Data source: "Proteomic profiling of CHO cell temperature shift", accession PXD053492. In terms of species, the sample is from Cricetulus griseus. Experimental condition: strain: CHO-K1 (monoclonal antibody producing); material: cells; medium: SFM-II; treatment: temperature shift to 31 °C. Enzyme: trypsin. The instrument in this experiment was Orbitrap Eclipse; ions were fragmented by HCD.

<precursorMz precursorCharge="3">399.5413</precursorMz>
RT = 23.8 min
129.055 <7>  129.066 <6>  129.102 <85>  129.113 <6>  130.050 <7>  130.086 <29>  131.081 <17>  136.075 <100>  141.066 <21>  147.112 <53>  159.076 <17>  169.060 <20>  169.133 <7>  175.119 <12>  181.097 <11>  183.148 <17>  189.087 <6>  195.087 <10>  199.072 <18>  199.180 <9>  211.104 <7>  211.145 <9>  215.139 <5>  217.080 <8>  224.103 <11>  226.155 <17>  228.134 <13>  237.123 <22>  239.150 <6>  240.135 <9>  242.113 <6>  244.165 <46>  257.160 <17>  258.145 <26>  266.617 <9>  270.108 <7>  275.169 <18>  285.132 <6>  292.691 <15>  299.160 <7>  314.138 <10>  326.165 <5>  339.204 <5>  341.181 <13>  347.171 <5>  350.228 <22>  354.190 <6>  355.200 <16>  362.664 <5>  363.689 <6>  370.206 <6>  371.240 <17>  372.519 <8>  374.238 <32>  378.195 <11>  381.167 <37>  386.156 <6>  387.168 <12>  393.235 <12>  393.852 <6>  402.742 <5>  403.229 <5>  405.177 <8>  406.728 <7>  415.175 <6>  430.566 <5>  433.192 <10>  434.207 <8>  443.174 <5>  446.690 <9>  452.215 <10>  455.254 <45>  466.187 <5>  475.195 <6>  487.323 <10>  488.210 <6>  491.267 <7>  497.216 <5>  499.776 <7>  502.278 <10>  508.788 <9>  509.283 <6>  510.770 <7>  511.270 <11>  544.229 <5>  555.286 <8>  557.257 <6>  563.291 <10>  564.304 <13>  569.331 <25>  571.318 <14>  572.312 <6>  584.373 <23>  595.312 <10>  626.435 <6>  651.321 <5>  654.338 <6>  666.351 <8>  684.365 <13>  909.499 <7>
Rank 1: ASEPKDPVEPK [secure]
Modified residues: none
Precursor error: -5.3 ppm
Cleavages seen: 7 of 10
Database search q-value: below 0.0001
Neutral mass: 1195.602 Da
Order not shown by the fragments: K5-D6, P7-E9
Assigned peaks:
129.102  y(1)-H2O+
147.112  y(1)+
244.165  y(2)+
455.254  y(8)++
130.086  y(1)-NH3+
569.331  y(5)+
141.066  b(2)-H2O+
226.155  y(2)-H2O+
131.081  a(2)+
159.076  b(2)+
355.200  y(3)-H2O+
341.181  internal PKD
563.291  y(10)++
406.728  y(7)++
270.108  b(3)-H2O+
510.770  y(9)-H2O++
909.499  y(8)+